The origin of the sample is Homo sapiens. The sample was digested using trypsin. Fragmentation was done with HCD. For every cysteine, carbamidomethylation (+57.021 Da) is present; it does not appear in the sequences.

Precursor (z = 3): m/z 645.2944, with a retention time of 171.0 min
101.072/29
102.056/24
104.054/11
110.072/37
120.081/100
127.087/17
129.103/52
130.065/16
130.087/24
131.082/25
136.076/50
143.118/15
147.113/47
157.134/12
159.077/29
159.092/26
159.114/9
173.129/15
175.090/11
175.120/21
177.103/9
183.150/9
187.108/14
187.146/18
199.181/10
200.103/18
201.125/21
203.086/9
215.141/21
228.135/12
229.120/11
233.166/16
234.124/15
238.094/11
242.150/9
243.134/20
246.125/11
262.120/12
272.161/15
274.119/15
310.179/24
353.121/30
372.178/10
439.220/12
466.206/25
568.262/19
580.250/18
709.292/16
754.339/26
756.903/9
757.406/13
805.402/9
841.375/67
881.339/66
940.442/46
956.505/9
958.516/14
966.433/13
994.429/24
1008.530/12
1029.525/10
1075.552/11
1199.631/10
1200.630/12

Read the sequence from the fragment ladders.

Given a precursor m/z of 645.2944 and a charge of 3+, the neutral mass equals 1932.861 Da.

y series, read from the C-terminus, starting from water plus a proton (19.018):
y1 147.113: +128.095 = K
y2 310.179: +163.066 = Y
y3 439.220: +129.041 = E
y4 568.262: +129.042 = E
y5 754.339: +186.077 = W
y6 841.375: +87.036 = S
y7 940.442: +99.067 = V
Gap between the last y ion and the whole peptide (MH+): 993.43 = an open gap

b ladder (N-terminus first), start = proton (1.007):
b? 238.094: +237.087 = an open gap
b? 353.121: +115.027 = D
b? 466.206: +113.085 = L/I
b? 580.250: +114.044 = N
b? 709.292: +129.042 = E
b? 881.339: +172.047 = maybe D + G; order not shown
b? 994.429: +113.090 = L/I

The steps fix [237.087]DLNE[172.047]LVSWEEYK, where a mass stands for residues that they leave open. I and L are not distinguished.

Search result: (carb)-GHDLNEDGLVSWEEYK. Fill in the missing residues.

237.087 = (carb)-GH (calculated 237.086)
172.047 = DG (calculated 172.048)
The peptide's calculated mass is 1932.849 Da.

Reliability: secure
Assigned peaks: 147.113: y1 | 310.179: y2 | 439.220: y3 | 568.262: y4 | 754.339: y5 | 841.375: y6 | 940.442: y7 | 238.094: b2 | 353.121: b3 | 466.206: b4 | 580.250: b5 | 709.292: b6 | 881.339: b8 | 994.429: b9 | 129.103: y1-H2O | 130.087: y1-NH3 | 966.433: a9 | 159.114: internal-VS-CO | 187.108: internal-VS | 201.125: internal-DL-CO | 228.135: internal-LN | 229.120: internal-DL | 246.125: internal-SW-CO | 274.119: internal-SW | 102.056: immonium E | 110.072: immonium H | 136.076: immonium Y | 159.092: immonium W